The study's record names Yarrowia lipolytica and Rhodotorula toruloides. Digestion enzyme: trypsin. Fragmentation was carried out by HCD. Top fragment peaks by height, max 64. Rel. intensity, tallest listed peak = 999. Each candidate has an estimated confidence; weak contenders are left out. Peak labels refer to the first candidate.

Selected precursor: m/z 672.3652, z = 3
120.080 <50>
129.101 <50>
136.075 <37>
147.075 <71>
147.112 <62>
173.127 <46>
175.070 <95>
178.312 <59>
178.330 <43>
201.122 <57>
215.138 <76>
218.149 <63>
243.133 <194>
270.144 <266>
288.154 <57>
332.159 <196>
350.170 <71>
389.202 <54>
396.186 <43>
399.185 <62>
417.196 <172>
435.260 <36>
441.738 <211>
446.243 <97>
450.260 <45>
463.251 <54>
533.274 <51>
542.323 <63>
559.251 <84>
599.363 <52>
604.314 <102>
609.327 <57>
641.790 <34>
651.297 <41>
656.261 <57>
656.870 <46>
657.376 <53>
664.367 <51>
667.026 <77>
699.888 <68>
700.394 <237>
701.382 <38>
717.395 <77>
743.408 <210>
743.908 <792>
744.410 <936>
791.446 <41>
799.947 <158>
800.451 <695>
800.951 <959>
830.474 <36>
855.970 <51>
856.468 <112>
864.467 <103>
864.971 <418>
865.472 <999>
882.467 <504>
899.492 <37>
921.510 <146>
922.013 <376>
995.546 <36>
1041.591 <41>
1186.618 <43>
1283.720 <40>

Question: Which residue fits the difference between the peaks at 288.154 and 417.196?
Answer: Gap of 129.042 observed, consistent with residue mass 129.043 for glutamate (E).

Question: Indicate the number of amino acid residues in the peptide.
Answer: 19 residues in total.

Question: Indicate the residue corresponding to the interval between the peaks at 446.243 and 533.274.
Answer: The spacing comes out at 87.031. That corresponds to serine (S), residue mass 87.032.

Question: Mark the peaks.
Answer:
- 129.101: y1-H2O
- 147.075: a2
- 147.112: y1
- 175.070: b2
- 201.122: y2-NH3
- 218.149: y2
- 270.144: b3-H2O
- 288.154: b3
- 332.159: y3-NH3
- 389.202: a4
- 399.185: b4-H2O
- 417.196: b4
- 446.243: y4
- 533.274: y5
- 604.314: y6
- 699.888: y13++
- 717.395: y7
- 743.408: y14++
- 799.947: y15++
- 830.474: y8
- 864.467: y16++

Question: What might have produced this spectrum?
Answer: SSLELSSDRPIILASPMAK [99%]

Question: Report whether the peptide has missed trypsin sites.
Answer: Missed sites: 0.

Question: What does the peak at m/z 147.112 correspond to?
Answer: m/z 147.112 is due to y1, that is, the last residue (K), charge 1+.